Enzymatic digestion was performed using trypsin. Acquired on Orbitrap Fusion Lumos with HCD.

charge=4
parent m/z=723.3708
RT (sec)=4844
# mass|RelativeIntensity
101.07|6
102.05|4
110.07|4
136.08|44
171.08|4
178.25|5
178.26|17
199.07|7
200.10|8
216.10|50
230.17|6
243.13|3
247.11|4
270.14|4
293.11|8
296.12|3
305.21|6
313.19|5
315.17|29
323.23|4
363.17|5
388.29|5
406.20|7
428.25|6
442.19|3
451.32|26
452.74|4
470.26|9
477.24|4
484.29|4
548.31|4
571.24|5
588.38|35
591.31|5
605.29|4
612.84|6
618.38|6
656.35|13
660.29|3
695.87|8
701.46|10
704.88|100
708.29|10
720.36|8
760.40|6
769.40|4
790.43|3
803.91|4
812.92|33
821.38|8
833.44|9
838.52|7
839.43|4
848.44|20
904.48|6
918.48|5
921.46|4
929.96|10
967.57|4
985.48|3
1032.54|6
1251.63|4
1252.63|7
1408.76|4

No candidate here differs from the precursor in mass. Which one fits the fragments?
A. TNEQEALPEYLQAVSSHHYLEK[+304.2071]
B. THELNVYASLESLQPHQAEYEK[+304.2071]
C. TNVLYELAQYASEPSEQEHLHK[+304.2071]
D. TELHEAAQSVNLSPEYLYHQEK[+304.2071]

C, i.e. TNVLYELAQYASEPSEQEHLHK[+304.2071].

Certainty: near certain
Annotated peaks:
immonium Q	101.07
immonium E	102.05
immonium H	110.07
immonium Y	136.08
b2-NH3	199.07
internal AQ	200.10
b2	216.10
internal EL	243.13
internal YE	293.11
intact tag	305.21
internal LAQ	313.19
b3	315.17
internal AQY	363.17
internal LYE	406.20
b4	428.25
internal PSEQ	442.19
y1	451.32
y9+++	470.26
internal YELA	477.24
y5++	484.29
y6++	548.31
internal PSEQE	571.24
y2	588.38
b5	591.31
y7++	612.84
y8++	656.35
y9-H2O++	695.87
y3	701.46
y9++	704.88
internal PSEQEH	708.29
b6	720.36
y10-H2O++	760.40
y10++	769.40
y11-H2O++	803.91
y11++	812.92
b7	833.44
y4	838.52
y12-H2O++	839.43
y12++	848.44
b8	904.48
y13-NH3++	921.46
y13++	929.96
y5	967.57
y14-NH3++	985.48
b9	1032.54
y9	1408.76